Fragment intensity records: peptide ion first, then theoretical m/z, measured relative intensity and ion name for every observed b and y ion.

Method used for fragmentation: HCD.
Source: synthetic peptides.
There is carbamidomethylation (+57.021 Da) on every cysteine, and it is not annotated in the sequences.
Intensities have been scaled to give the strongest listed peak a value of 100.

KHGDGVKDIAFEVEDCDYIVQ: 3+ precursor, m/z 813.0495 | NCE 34
147.076 100 y1
246.145 30 y2
266.161 4 b2
323.183 5 b3
511.275 5 b10++
584.809 7 b11++
594.299 8 b6
649.330 12 b12++
698.865 14 b13++
763.386 8 b14++
820.899 7 b15++
950.505 5 b9
958.428 28 b17++
1021.543 6 b10
1039.960 13 b18++
1168.611 7 b11

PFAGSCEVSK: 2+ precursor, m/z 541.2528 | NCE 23
147.113 6 y1
234.145 12 y2
245.128 73 b2
316.166 26 b3
333.213 3 y3
373.187 5 b4
460.219 2 b5
492.726 8 y9++
622.286 3 y5
709.319 6 y6
749.292 4 b7
766.340 32 y7
837.377 100 y8
848.361 6 b8
935.393 2 b9
984.445 24 y9

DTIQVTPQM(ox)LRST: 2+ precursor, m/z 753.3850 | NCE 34
120.066 3 y1
217.082 43 b2
330.166 27 b3
363.199 13 y3
424.718 23 y7++
458.225 31 b4
475.242 6 y8++
476.283 13 y4
557.293 13 b5
623.318 8 y5
650.340 3 b11++
658.341 3 b6
751.377 4 y6
848.429 100 y7
949.477 90 y8
1048.546 48 y9
1176.604 19 y10
1289.688 2 y11

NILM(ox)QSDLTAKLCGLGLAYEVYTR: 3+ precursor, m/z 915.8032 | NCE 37
175.119 44 y1
228.134 100 b2
276.167 12 y2
341.218 49 b3
439.230 27 y3
488.254 7 b4
538.298 48 y4
616.312 7 b5
616.321 7 b11++
667.341 32 y5
821.935 10 y14++
830.404 51 y6
901.441 70 y7
1014.525 24 y8
1065.549 9 y19++
1071.547 95 y9
1184.631 18 y10
1241.652 55 y11
1401.683 82 y12
1514.767 61 y13
1642.862 22 y14
1713.899 12 y15
1814.947 6 y16

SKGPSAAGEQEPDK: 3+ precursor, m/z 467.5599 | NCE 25
147.113 8 y1
216.134 12 b2
262.140 6 y2
264.642 9 b6++
273.156 3 b3
300.161 26 b7++
308.650 12 y5++
328.672 6 b8++
359.193 58 y3
373.172 6 y6++
393.193 14 b9++
401.682 22 y7++
437.201 30 y8++
457.241 14 b5
472.720 3 y9++
488.235 23 y4
521.744 5 b11++
528.278 86 b6
564.762 4 y11++
593.273 8 y12++
599.315 28 b7
616.294 61 y5
656.336 18 b8
745.336 25 y6
785.379 17 b9
802.358 100 y7
873.395 18 y8

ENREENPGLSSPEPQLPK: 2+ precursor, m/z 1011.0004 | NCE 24
244.166 100 y2
357.250 12 y3
582.361 69 y5
658.279 23 b5
772.322 47 b6
808.456 32 y7
832.879 17 b15++
889.421 77 b16++
895.488 15 y8
946.479 92 y17++
982.520 25 y9
1039.480 35 b9
1126.512 14 b10
1213.544 32 b11
1249.679 42 y12
1363.722 25 y13
1439.640 100 b13
1664.751 18 b15
1777.835 88 b16

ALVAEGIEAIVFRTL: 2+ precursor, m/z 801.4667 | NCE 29
132.102 3 y1
185.128 65 b2
284.197 70 b3
355.234 28 b4
389.251 23 y3
484.277 16 b5
536.319 39 y4
541.298 21 b6
635.388 58 y5
654.382 13 b7
748.472 35 y6
783.425 18 b8
819.509 49 y7
854.462 14 b9
948.551 100 y8
967.546 4 b10
1061.635 22 y9
1118.657 96 y10
1247.699 51 y11
1318.737 56 y12
1369.784 5 b13
1417.805 12 y13

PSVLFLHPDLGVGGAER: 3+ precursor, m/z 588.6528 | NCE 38
175.119 42 y1
185.092 31 b2
284.160 14 b3
397.245 5 b4
432.220 4 y4
485.751 5 y10++
489.242 24 y5
503.771 1 b9++
544.313 4 b5
554.281 10 y11++
588.310 8 y6
645.331 24 y7
657.397 1 b6
740.899 3 y14++
758.416 50 y8
794.456 3 b7
833.949 3 y16++
873.442 18 y9
970.495 100 y10
1107.554 15 y11
1220.638 8 y12
1367.707 1 y13

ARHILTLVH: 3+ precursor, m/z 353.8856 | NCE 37
156.077 100 y1
183.106 7 b3++
228.146 44 b2
239.648 2 b4++
255.145 20 y2
296.190 1 b5++
346.714 1 b6++
365.204 54 b3
368.229 3 y3
469.277 3 y4
478.288 16 b4
582.361 1 y5
591.373 3 b5
692.420 2 b6

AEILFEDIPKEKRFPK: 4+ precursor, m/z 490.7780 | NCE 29
147.113 1 y1
183.117 1 y4+++
201.087 52 b2
244.166 2 y2
314.171 10 b3
338.219 4 y5++
343.878 2 y8+++
381.573 2 y9+++
391.234 1 y3
402.740 1 y6++
419.915 1 y10+++
427.255 2 b4
462.930 2 y11+++
466.787 1 y7++
511.952 29 y12+++
515.314 29 y8++
547.335 2 y4
549.647 19 y13+++
571.856 16 y9++
574.324 1 b5
587.342 8 y14+++
629.369 25 y10++
675.430 2 y5
693.891 53 y11++
703.366 5 b6
767.425 100 y12++
804.473 2 y6
823.967 27 y13++
932.568 1 y7
1029.620 6 y8

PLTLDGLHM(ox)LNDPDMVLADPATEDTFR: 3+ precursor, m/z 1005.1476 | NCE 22
175.119 10 y1
211.144 12 b2
468.725 16 y8++
540.303 11 b5
618.299 8 y11++
667.833 8 y12++
668.832 10 b12++
733.353 9 y13++
774.872 40 b14++
839.389 12 y7
839.393 12 y15++
840.392 64 b15++
889.926 84 b16++
936.442 100 y8
946.468 65 b17++
981.987 41 b18++
1039.500 77 b19++
1051.469 79 y9
1122.506 57 y10
1235.590 64 y11
1237.570 12 y22++
1334.659 13 y12
1336.657 21 b12

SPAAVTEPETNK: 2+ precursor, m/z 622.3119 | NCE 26
147.113 2 y1
185.092 21 b2
256.129 42 b3
261.156 5 y2
327.166 59 b4
362.203 8 y3
426.235 40 b5
459.232 2 y8++
491.246 2 y4
527.282 8 b6
530.269 2 y10++
578.796 25 y11++
588.299 51 y5
656.325 9 b7
717.341 19 y6
818.389 100 y7
882.420 2 b9
917.457 59 y8
983.468 1 b10
988.495 39 y9
1059.532 26 y10
1097.511 1 b11

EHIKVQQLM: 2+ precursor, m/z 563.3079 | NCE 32
150.058 46 y1
263.142 37 y2
267.109 100 b2
368.211 16 b6++
380.193 52 b3
391.201 6 y3
432.240 16 b7++
488.782 8 b8++
498.787 8 y8++
519.260 4 y4
607.356 17 b5
735.415 17 b6
746.423 22 y6
859.507 26 y7
863.473 25 b7

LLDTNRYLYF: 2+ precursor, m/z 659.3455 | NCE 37
166.086 34 y1
227.175 20 b2
329.150 27 y2
342.202 6 b3
357.201 3 b6++
443.250 1 b4
546.261 1 y8++
713.394 34 b6
761.398 6 y5
875.441 14 y6
876.457 43 b7
976.489 48 y7
989.541 34 b8
1091.516 100 y8
1152.605 5 b9
1204.600 26 y9